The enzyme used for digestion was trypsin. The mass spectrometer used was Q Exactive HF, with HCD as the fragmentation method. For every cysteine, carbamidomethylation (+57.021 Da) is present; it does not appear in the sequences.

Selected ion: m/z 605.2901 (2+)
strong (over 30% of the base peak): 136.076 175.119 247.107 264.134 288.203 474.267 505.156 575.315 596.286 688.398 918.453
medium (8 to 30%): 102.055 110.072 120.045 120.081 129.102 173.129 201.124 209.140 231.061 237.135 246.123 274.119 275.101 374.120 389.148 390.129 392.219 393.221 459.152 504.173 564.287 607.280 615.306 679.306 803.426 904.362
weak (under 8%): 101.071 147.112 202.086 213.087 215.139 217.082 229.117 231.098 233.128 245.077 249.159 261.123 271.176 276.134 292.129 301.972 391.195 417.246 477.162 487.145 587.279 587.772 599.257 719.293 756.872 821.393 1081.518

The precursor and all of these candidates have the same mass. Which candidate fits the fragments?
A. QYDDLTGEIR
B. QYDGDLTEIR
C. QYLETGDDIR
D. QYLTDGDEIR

A fits best. Matched fragment ions of the b and y series: 10 for A, 7 for B, 5 for C and 6 for D.

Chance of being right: 99%
Assignments: 101.071 -> a1; 102.055 -> immonium E; 136.076 -> immonium Y; 175.119 -> y1; 201.124 -> DL-CO internal; 215.139 -> LT internal; 229.117 -> DL internal; 231.061 -> DD internal; 264.134 -> a2; 271.176 -> y2-NH3; 274.119 -> b2-H2O; 275.101 -> b2-NH3; 288.203 -> y2; 292.129 -> b2; 389.148 -> b3-H2O; 390.129 -> b3-NH3; 417.246 -> y3; 474.267 -> y4; 504.173 -> b4-H2O; 505.156 -> b4-NH3; 575.315 -> y5; 596.286 -> parent-H2O(2+); 688.398 -> y6; 719.293 -> b6-NH3; 803.426 -> y7; 904.362 -> b8-H2O; 918.453 -> y8; 1081.518 -> y9